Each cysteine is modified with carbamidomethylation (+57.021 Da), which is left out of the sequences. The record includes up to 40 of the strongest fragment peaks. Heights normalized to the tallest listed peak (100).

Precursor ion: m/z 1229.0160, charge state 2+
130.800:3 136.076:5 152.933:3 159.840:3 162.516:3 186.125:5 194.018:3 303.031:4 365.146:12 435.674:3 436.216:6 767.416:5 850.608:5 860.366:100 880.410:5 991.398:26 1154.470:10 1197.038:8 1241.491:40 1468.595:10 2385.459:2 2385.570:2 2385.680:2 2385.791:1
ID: YSNVCTTYNLSYMPNCNEAR [highly likely, 90%]
PTMs: only the fixed ones; Calculated monoisotopic mass: 2456.0195 Da; Precursor mass error: -0.8 ppm; Matched intensity: 73%; Precursor neutral mass: 2456.017 Da
What each peak is:
mz,ion
136.076,imm. Y
365.146,b3
860.366,y7
991.398,y8
1154.470,y9
1241.491,y10

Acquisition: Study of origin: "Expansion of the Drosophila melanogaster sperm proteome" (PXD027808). Organism: Drosophila melanogaster. enzyme=trypsin. Instrument for these spectra: Q Exactive.